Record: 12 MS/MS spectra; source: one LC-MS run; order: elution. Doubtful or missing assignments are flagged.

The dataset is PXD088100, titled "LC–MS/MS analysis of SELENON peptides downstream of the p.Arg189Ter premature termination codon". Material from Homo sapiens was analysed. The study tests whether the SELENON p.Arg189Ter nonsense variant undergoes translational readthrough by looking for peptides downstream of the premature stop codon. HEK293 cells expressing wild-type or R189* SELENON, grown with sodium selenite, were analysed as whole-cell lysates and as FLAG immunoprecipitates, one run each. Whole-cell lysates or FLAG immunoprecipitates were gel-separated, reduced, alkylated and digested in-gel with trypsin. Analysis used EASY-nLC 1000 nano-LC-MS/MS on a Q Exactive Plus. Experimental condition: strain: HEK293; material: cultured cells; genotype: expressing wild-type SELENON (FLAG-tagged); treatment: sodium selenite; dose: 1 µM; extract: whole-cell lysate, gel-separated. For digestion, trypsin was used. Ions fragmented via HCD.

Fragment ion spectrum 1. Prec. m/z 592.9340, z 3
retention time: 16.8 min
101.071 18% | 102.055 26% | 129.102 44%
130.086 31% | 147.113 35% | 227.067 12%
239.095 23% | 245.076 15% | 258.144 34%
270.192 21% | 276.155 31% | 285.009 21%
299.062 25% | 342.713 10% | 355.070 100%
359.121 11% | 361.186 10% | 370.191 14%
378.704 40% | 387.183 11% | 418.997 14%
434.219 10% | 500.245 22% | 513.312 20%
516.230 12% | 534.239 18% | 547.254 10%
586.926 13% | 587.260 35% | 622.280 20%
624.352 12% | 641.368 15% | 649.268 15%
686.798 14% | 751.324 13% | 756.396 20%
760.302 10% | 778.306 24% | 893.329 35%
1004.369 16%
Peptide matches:
1. RLKDQDQDEDEEEK - 99%
Modified residues: none
Precursor mass error: -0.4 ppm
Share of listed intensity explained: 76%
Observed mass: 1775.780 Da
Assignments: 101.071 is Imm-Q, 102.055 is Imm-E, 129.102 is y_1-H2O, 130.086 is y_1-NH3, 147.113 is y_1, 227.067 is internal DE-H2O, 245.076 is internal DE, 258.144 is y_2-H2O, 270.192 is b_2, 276.155 is y_2, 359.121 is internal DQD, 370.191 is b_6-NH3++, 378.704 is b_6++, 387.183 is y_3-H2O, 434.219 is b_7-NH3++, 500.245 is b_8++, 513.312 is b_4, 516.230 is y_4-H2O, 534.239 is y_4, 586.926 is p-H2O+++, 587.260 is p-NH3+++, 622.280 is b_10++, 624.352 is b_5-NH3, 641.368 is b_5, 649.268 is y_5, 686.798 is b_11++, 751.324 is b_12++, 756.396 is b_6, 760.302 is y_6-H2O, 778.306 is y_6, 893.329 is y_7, 1004.369 is y_8-NH3

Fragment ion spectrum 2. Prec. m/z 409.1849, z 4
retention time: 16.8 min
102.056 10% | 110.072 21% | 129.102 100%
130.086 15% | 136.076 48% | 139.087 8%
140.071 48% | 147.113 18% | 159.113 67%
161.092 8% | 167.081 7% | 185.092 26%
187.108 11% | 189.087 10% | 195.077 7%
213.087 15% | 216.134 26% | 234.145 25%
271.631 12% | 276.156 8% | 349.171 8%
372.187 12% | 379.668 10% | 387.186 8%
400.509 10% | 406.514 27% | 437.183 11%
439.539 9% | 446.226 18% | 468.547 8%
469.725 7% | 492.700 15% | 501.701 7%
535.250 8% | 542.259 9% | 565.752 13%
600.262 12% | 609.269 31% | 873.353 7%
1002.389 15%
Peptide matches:
1. ETSVSKEDTDHEEK - 99%
Modified residues: none
Precursor mass error: -0.6 ppm
Share of listed intensity explained: 70%
Observed mass: 1632.710 Da
Assignments: 102.056 is a_1, 110.072 is Imm-H, 129.102 is y_1-H2O, 130.086 is y_1-NH3, 147.113 is y_1, 159.113 is internal SV-CO, 161.092 is internal TS-CO, 187.108 is internal SV, 189.087 is internal TS, 213.087 is b_2-H2O, 216.134 is internal SK, 271.631 is y_4++, 276.156 is y_2, 372.187 is b_7-H2O++, 379.668 is y_6++, 387.186 is y_3-H2O, 406.514 is y_10+++, 437.183 is y_7++, 439.539 is y_11+++, 468.547 is y_12+++, 492.700 is y_8-H2O++, 501.701 is y_8++, 542.259 is y_4, 565.752 is y_9++, 600.262 is y_10-H2O++, 609.269 is y_10++, 873.353 is y_7, 1002.389 is y_8

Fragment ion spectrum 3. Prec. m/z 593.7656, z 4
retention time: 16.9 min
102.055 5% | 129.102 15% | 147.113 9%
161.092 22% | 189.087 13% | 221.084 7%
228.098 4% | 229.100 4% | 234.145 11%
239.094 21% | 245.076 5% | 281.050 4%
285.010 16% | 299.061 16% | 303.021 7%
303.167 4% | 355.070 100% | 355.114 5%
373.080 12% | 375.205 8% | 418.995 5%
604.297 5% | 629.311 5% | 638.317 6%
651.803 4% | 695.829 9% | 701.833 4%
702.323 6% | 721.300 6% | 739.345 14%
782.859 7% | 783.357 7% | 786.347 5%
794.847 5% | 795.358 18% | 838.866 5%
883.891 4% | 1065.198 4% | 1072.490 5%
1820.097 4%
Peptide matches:
1. KSSSSEDSSSDEEEEQKKPMK - 90%
Modified residues: none
Precursor mass error: +0.0 ppm
Share of listed intensity explained: 24%
Observed mass: 2371.033 Da
Assignments: 102.055 is Imm-E, 129.102 is y_1-H2O, 147.113 is y_1, 303.167 is b_3, 375.205 is y_3, 629.311 is y_10-H2O++, 638.317 is y_10++, 695.829 is y_11++, 721.300 is b_7, 739.345 is y_12++, 782.859 is y_13++, 783.357 is y_13++ isotope, 883.891 is y_15++

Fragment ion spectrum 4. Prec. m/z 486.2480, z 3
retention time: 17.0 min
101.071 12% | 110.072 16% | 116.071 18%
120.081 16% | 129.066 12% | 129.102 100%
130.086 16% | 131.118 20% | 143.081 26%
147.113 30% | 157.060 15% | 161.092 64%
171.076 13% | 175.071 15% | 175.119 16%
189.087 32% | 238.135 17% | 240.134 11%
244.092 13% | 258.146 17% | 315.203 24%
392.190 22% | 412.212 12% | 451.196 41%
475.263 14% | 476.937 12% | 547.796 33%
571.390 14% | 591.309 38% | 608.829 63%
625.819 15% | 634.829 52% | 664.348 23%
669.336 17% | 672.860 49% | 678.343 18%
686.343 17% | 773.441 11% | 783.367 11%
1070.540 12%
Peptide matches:
1. TSSSSSFSDKKPAK - 99%
Modified residues: none
Precursor mass error: +1.1 ppm
Share of listed intensity explained: 54%
Observed mass: 1455.722 Da
Assignments: 120.081 is Imm-F, 129.102 is y_1-H2O, 130.086 is y_1-NH3, 147.113 is y_1, 157.060 is internal SS-H2O, 161.092 is a_2, 171.076 is b_2-H2O, 175.071 is internal SS, 189.087 is b_2, 315.203 is y_3, 547.796 is y_10++, 571.390 is y_5, 591.309 is y_11++, 625.819 is y_12-H2O++, 634.829 is y_12++, 669.336 is y_13-H2O++, 678.343 is y_13++, 773.441 is y_7

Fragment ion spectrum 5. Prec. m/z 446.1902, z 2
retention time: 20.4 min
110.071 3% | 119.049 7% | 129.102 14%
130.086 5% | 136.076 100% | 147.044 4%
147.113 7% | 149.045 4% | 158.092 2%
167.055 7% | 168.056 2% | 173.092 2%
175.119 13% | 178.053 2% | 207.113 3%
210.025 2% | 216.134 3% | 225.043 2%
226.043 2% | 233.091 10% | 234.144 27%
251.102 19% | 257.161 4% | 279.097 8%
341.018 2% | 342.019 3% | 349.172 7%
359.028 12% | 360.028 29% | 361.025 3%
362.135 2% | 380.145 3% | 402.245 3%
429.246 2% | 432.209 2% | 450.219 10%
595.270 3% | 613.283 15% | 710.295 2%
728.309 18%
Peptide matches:
1. YDYTDSK - 99%
Modified residues: none
Precursor mass error: +0.1 ppm
Share of listed intensity explained: 67%
Observed mass: 890.366 Da
Assignments: 129.102 is y_1-H2O, 130.086 is y_1-NH3, 136.076 is Imm-Y, 147.113 is y_1, 216.134 is y_2-H2O, 234.144 is y_2, 251.102 is a_2, 279.097 is b_2, 349.172 is y_3, 362.135 is internal DYT-H2O, 380.145 is internal DYT, 432.209 is y_4-H2O, 450.219 is y_4, 595.270 is y_5-H2O, 613.283 is y_5, 710.295 is y_6-H2O, 728.309 is y_6

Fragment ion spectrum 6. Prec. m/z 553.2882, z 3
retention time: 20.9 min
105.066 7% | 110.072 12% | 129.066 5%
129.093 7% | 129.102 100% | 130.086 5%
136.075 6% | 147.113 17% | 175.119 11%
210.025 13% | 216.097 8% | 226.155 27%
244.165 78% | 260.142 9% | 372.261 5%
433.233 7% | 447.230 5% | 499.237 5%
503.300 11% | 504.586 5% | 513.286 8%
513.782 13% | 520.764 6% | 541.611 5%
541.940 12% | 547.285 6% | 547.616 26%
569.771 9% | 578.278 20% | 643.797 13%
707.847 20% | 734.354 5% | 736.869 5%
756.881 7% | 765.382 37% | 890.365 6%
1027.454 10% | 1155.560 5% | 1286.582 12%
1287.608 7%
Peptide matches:
1. KGEADRHVFDMKPK - 99%
Modified residues: none
Precursor mass error: +1.3 ppm
Share of listed intensity explained: 76%
Observed mass: 1656.843 Da
Assignments: 110.072 is Imm-H, 129.102 is y_1-H2O, 130.086 is y_1-NH3, 147.113 is y_1, 226.155 is y_2-H2O, 244.165 is y_2, 260.142 is internal MK, 372.261 is y_3, 447.230 is b_8++, 503.300 is y_4, 520.764 is b_9++, 547.285 is p-H2O+++, 547.616 is p-NH3+++, 569.771 is b_10-NH3++, 578.278 is b_10++, 643.797 is b_11++, 707.847 is b_12++, 736.869 is y_12++, 756.881 is y_13-NH3++, 765.382 is y_6, 1155.560 is b_10, 1286.582 is b_11

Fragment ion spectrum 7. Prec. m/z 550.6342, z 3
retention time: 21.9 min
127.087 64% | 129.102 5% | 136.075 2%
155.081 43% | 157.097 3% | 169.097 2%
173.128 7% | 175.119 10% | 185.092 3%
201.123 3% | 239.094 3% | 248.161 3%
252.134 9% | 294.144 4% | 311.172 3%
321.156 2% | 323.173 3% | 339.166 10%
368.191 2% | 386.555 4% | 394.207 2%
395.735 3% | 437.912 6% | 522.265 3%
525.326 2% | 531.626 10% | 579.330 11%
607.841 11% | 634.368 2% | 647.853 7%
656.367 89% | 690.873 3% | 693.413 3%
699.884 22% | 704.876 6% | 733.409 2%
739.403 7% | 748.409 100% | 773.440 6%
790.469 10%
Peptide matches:
1. GPPSPGPAAQPPAPPRR - 99%
Modified residues: none
Precursor mass error: +0.6 ppm
Share of listed intensity explained: 91%
Observed mass: 1648.881 Da
Assignments: 127.087 is a_2, 155.081 is b_2, 157.097 is internal PS-CO, 169.097 is internal PA, 175.119 is y_1, 185.092 is internal PS, 252.134 is b_3, 311.172 is a_4, 321.156 is b_4-H2O, 323.173 is internal QPP, 339.166 is b_4, 368.191 is internal PAAQ, 394.207 is internal AQPP, 395.735 is y_7++, 522.265 is internal PGPAAQ, 525.326 is y_4, 531.626 is y_16+++, 579.330 is y_11++, 607.841 is y_12++, 647.853 is y_13-NH3++, 656.367 is y_13++, 690.873 is y_14-H2O++, 693.413 is y_6, 699.884 is y_14++, 739.403 is y_15-H2O++, 748.409 is y_15++, 773.440 is y_7-NH3, 790.469 is y_7

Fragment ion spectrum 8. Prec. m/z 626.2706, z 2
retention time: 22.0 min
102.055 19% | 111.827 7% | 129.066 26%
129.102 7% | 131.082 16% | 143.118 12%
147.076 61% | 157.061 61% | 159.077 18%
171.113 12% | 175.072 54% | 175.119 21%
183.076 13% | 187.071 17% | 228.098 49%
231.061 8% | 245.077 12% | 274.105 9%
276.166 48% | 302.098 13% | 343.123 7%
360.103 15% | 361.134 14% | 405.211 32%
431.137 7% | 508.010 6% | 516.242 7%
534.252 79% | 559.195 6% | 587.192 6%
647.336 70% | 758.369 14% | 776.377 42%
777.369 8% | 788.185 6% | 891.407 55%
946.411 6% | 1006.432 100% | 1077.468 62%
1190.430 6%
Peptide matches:
1. SSADDEIEETR - 99%
Modified residues: none
Precursor mass error: +0.3 ppm
Share of listed intensity explained: 88%
Observed mass: 1250.527 Da
Assignments: 102.055 is Imm-E, 131.082 is internal SA-CO, 147.076 is a_2, 157.061 is b_2-H2O, 159.077 is internal SA, 175.072 is b_2, 175.119 is y_1, 187.071 is internal AD, 228.098 is b_3-H2O, 231.061 is internal DD, 245.077 is internal DE, 274.105 is internal SAD, 276.166 is y_2, 302.098 is internal ADD, 343.123 is b_4-H2O, 360.103 is internal DDE, 361.134 is b_4, 405.211 is y_3, 516.242 is y_4-H2O, 534.252 is y_4, 587.192 is b_6-H2O, 647.336 is y_5, 758.369 is y_6-H2O, 776.377 is y_6, 891.407 is y_7, 1006.432 is y_8, 1077.468 is y_9

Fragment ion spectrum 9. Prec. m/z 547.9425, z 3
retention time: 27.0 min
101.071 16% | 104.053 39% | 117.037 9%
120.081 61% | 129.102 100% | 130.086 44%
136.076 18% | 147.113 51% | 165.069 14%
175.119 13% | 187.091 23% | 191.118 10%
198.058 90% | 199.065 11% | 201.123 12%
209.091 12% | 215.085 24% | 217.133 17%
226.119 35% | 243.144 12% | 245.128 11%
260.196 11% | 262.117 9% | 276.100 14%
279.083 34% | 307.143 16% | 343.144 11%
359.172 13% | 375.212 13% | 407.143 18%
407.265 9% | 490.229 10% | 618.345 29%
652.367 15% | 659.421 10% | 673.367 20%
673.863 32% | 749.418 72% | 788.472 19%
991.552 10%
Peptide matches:
1. M(+15.99)MQPFNKPSGTFIK - 50%
2. MM(+15.99)QPFNKPSGTFIK - 50%
Positional isomers that this scan does not fully resolve.
Observed mass: 1640.806 Da
Assignments for the leading candidate: 101.071 is Imm-Q, 104.053 is Imm-M, 120.081 is Imm-F, 129.102 is y_1-H2O, 130.086 is y_1-NH3, 147.113 is y_1, 215.085 is b_2-CH4SO, 217.133 is internal PF-CO, 226.119 is internal QP, 243.144 is internal NK, 245.128 is internal PF, 260.196 is y_2, 262.117 is internal FN, 279.083 is b_2, 343.144 is b_3-CH4SO, 359.172 is internal PFN, 375.212 is y_7++, 407.143 is b_3, 407.265 is y_3, 490.229 is internal PSGTF, 618.345 is y_11++, 652.367 is y_6, 673.367 is y_12-H2O++, 673.863 is y_12-NH3++, 749.418 is y_7, 991.552 is y_9

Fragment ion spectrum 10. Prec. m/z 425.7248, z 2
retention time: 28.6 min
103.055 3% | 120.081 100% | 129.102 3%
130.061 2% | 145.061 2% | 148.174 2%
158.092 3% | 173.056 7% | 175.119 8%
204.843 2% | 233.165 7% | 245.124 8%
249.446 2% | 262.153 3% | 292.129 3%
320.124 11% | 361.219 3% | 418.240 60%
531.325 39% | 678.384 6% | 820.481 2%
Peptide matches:
1. DGFLGVSR - 99%
Modified residues: none
Precursor mass error: +0.7 ppm
Share of listed intensity explained: 90%
Observed mass: 849.435 Da
Assignments: 120.081 is Imm-F, 145.061 is a_2, 158.092 is y_1-NH3, 173.056 is b_2, 175.119 is y_1, 245.124 is y_2-NH3, 262.153 is y_2, 292.129 is a_3, 320.124 is b_3, 361.219 is y_3, 418.240 is y_4, 531.325 is y_5

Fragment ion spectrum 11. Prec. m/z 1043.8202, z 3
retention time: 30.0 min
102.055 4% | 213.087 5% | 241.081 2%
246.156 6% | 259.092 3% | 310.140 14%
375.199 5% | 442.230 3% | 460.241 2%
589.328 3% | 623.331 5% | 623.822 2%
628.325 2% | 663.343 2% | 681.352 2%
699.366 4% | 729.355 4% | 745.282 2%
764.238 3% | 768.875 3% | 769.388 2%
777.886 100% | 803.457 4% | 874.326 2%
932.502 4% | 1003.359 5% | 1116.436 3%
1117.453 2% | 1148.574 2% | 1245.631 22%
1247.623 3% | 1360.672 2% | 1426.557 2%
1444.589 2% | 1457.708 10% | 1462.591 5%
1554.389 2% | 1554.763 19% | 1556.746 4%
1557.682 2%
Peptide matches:
1. LTGSTPAASC(+57.02)EEEELPPDPSEETLTIEAR - 99%
Modified residues: carbamidomethylation on C10
Precursor mass error: +1.4 ppm
Share of listed intensity explained: 88%
Observed mass: 3128.439 Da
Assignments: 102.055 is Imm-E, 213.087 is internal PD, 241.081 is internal EE-H2O, 246.156 is y_2, 259.092 is internal EE, 310.140 is internal PPD, 375.199 is y_3, 442.230 is b_5-H2O, 460.241 is b_5, 589.328 is y_5, 623.331 is y_11++, 628.325 is b_7, 681.352 is b_8-H2O, 699.366 is b_8, 729.355 is y_13++, 768.875 is y_14-H2O++, 777.886 is y_14++, 803.457 is y_7, 932.502 is y_8, 1148.574 is y_10, 1245.631 is y_11, 1360.672 is y_12, 1444.589 is b_14-H2O, 1457.708 is y_13, 1462.591 is b_14, 1554.763 is y_14, 1557.682 is b_15-H2O

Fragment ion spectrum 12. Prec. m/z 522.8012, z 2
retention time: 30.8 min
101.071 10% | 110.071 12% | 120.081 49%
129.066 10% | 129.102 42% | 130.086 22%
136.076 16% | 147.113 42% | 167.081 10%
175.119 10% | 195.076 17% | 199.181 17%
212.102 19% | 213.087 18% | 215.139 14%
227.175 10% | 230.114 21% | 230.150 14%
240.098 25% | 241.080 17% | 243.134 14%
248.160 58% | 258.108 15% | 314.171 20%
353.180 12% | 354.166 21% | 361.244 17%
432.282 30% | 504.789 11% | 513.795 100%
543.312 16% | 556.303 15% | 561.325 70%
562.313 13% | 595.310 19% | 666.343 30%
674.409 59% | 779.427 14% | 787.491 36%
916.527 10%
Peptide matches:
1. QELLEALTK - 99%
Modified residues: none
Precursor mass error: +1.5 ppm
Share of listed intensity explained: 79%
Observed mass: 1043.588 Da
Assignments: 101.071 is a_1, 129.102 is y_1-H2O, 130.086 is y_1-NH3, 147.113 is y_1, 199.181 is internal LL-CO, 215.139 is internal LT, 227.175 is internal LL, 230.114 is a_2, 230.150 is y_2-H2O, 240.098 is b_2-H2O, 241.080 is b_2-NH3, 243.134 is internal EL, 248.160 is y_2, 258.108 is b_2, 314.171 is internal LEA, 353.180 is b_3-H2O, 354.166 is b_3-NH3, 361.244 is y_3, 432.282 is y_4, 513.795 is p-H2O++, 543.312 is y_5-H2O, 561.325 is y_5, 595.310 is b_5-H2O, 666.343 is b_6-H2O, 674.409 is y_6, 779.427 is b_7-H2O, 787.491 is y_7, 916.527 is y_8